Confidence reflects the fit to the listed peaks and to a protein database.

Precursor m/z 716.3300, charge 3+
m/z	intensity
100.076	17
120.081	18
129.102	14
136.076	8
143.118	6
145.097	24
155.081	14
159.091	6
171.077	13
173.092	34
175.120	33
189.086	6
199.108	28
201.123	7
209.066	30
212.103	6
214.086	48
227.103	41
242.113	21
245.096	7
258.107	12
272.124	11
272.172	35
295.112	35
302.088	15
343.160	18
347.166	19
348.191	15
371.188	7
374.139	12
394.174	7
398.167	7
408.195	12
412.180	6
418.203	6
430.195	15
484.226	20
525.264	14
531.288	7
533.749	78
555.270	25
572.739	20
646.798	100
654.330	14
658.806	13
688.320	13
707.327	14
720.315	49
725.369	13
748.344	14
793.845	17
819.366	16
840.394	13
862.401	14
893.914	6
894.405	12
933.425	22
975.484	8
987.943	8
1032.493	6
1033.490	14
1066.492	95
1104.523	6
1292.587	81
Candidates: {"ATSTSLFM(+15.99)PEPEDAVAHGDR": "high"}
Mods: oxidation on M8
Formula: C90H139N25O34S
Mass error: +2.1 ppm
Intensity explained: 68%
Residues whose order the peaks leave open: A1-T2, S3-T4, S5-L6, P9-E10, P11-E12, G18-D19
Fragment ions: 120.081: imm F, 145.097: a2, 155.081: b2-18, 171.077: TS-18 internal, 173.092: b2, 175.120: y1, 189.086: TS internal, 199.108: PE-28 internal, 201.123: SL internal, 227.103: PE internal, 242.113: b3-18, 245.096: M(+15.99)P internal, 295.112: FM(+15.99) internal, 343.160: b4-18, 347.166: y3, 348.191: SLF internal, 374.139: M(+15.99)PE internal, 408.195: LFM(+15.99) internal, 430.195: b5-18, 484.226: y4, 533.749: y10^2, 555.270: y5, 646.798: y12^2, 654.330: y6, 688.320: y13-64^2, 720.315: y13^2, 725.369: y7, 793.845: y14^2, 840.394: y8, 893.914: y16^2, 987.943: y18^2, 1066.492: y10, 1292.587: y12

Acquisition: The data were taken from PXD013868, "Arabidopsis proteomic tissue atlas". The sample is from Arabidopsis thaliana. Atlas of the proteome and phosphoproteome of 30 tissues of Arabidopsis thaliana Col-0, with protein complex profiling by size-exclusion chromatography in leaf, flower and root, and a seed protein chase experiment with cycloheximide or MG132 over 8 to 24 h. Each sample was deeply fractionated offline, so runs are fractions of samples. The sample: strain: Columbia-0; genotype: wild type. Cleaved with trypsin. Setup: Q Exactive HF, HCD.